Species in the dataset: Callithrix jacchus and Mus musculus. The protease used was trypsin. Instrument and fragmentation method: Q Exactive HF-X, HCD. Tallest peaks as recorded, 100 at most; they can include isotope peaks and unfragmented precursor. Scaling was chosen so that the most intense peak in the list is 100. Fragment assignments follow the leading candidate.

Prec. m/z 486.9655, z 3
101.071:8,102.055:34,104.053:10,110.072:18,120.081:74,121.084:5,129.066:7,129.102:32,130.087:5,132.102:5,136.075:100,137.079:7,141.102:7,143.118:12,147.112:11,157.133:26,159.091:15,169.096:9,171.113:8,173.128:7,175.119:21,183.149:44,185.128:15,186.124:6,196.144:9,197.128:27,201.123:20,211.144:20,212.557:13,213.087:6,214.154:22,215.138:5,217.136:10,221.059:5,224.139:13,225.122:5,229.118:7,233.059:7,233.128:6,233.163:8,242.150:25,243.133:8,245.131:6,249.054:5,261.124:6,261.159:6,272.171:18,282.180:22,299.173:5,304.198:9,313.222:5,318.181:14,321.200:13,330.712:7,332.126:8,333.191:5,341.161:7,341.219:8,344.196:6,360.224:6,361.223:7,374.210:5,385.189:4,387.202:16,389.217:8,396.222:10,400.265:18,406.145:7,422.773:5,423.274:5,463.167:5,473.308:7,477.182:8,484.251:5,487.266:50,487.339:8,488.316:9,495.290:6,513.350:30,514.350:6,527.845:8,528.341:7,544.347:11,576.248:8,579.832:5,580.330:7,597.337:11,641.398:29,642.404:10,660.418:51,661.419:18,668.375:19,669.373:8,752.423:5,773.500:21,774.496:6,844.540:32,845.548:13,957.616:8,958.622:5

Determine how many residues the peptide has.
Residues: 12.

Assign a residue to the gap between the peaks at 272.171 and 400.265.
Between the peaks lies a gap of 128.094, matching lysine (K), for which the residue mass is 128.095.

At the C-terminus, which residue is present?
R, that is, arginine.

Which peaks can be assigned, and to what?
[(101.071, "a(1)"), (120.081, "F immonium"), (121.084, "F immonium+i"), (136.075, "Y immonium"), (137.079, "Y immonium+i"), (157.133, "internal-IA-28"), (175.119, "y(1)"), (183.149, "internal-PI-28"), (185.128, "internal-IA"), (211.144, "internal-PI"), (214.154, "a(2)"), (224.139, "b(2)-18"), (225.122, "b(2)-17"), (233.128, "internal-YP-28"), (233.163, "internal-IF-28"), (242.150, "b(2)"), (261.124, "internal-YP"), (261.159, "internal-IF"), (272.171, "y(2)"), (282.180, "internal-PIA"), (330.712, "y(5)^2"), (374.210, "internal-LYP"), (387.202, "b(3)-18"), (400.265, "y(3)"), (422.773, "y(7)^2"), (423.274, "y(7)^2+i"), (484.251, "b(4)-18"), (513.350, "y(4)"), (514.350, "y(4)+i"), (527.845, "y(9)^2"), (597.337, "b(5)-18"), (660.418, "y(5)"), (661.419, "y(5)+i"), (668.375, "b(6)-18"), (669.373, "b(6)-18+i"), (773.500, "y(6)"), (774.496, "y(6)+i"), (844.540, "y(7)"), (845.548, "y(7)+i"), (957.616, "y(8)"), (958.622, "y(8)+i")]

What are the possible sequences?
QLYPIAIFIKPR, confident, 99%

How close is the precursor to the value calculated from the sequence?
The m/z calculates to 486.9659, so the error is -0.8 ppm.

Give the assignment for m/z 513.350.
The ion y(4) gives the peak at m/z 513.350; it corresponds to the last 4 residues (IKPR), charge 1+.

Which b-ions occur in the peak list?
b2.

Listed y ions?
y1, y2, y3, y4, y5, y6, y7, y8 and y9.